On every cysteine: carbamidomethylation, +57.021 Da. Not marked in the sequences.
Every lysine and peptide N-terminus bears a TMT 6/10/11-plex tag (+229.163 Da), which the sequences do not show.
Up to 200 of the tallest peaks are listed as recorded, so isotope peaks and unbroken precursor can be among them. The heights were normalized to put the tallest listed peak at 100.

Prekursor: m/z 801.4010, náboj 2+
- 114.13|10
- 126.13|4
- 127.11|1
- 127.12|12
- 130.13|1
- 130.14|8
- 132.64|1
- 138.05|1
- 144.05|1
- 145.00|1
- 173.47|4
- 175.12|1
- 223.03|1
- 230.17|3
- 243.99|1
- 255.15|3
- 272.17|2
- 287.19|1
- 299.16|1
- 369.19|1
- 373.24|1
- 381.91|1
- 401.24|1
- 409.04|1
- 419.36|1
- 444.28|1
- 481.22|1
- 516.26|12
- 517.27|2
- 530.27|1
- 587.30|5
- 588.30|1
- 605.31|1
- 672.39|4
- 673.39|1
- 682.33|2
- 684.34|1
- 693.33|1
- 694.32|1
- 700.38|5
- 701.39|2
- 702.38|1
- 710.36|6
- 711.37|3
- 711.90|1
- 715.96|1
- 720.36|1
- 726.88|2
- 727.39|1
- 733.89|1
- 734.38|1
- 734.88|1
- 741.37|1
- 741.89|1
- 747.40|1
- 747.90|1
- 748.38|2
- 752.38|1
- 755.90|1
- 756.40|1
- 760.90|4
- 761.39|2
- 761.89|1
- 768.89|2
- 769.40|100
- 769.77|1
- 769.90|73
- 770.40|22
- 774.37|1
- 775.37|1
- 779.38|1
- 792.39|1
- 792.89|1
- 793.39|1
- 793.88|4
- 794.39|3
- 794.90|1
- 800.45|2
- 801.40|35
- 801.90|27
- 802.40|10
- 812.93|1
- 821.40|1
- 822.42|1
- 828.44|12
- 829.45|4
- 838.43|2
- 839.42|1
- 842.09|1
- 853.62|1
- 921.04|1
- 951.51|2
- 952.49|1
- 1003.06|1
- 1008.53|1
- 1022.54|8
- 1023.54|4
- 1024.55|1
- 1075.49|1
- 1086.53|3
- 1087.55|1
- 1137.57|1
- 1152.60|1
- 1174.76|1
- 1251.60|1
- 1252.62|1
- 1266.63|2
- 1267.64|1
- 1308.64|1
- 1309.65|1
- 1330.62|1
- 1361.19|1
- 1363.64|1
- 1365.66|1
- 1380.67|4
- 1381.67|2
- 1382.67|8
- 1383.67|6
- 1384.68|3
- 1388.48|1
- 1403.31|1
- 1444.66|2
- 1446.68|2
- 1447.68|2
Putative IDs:
1. GNDAIQPM(+15.99)GSNPR, confident, 99%
Mods: oxidation on M8 | Molecular formula: C62[13C]4H109N20[15N]O23S | Precursor mass error: +2.7 ppm | Backbone bonds with an ion: 9 of 12 | Species: Chlamydomonas reinhardtii | Precursor neutral mass: 1600.787 Da
Peak annotations: reporter ion at 126.13; reporter ion at 127.12; reporter ion at 130.13; reporter ion at 130.14; y1 at 175.12; tag ion at 230.17; y2-17 at 255.15; y2 at 272.17; b1 at 287.19; y3-17 at 369.19; a2 at 373.24; b2 at 401.24; b3 at 516.26; b3 isotope at 517.27; y5 at 530.27; b4 at 587.30; b4 isotope at 588.30; a5 at 672.39; b5 at 700.38; b5 isotope at 701.39; y7-64 at 710.36; y7-64 isotope at 711.37; precursor-64^2+ at 769.40; precursor-64^2+ isotope at 769.90; precursor-64^2+ 2nd isotope at 770.40; y7 at 774.37; y7 isotope at 775.37; precursor-18^2+ at 792.39; precursor-17^2+ at 792.89; precursor-17^2+ isotope at 793.39; precursor^2+ at 801.40; precursor^2+ isotope at 801.90; precursor^2+ 2nd isotope at 802.40; b6 at 828.44; b6 isotope at 829.45; y9-64 at 951.51; b8-64 at 1008.53; y10-64 at 1022.54; y10-64 isotope at 1023.54; y10-64 2nd isotope at 1024.55; y10 at 1086.53; y10 isotope at 1087.55; y11-64 at 1137.57; y12-64 at 1251.60; y12-64 isotope at 1252.62; b11-64 at 1266.63; b11-64 isotope at 1267.64; b11 at 1330.62

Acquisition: organism=Chlamydomonas reinhardtii. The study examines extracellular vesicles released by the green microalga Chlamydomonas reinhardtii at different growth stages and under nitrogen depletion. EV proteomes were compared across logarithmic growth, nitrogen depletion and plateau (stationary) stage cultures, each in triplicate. The sample: material: extracellular vesicles from culture medium. The digestion used trypsin. Which instrument and fragmentation? Orbitrap Fusion and HCD.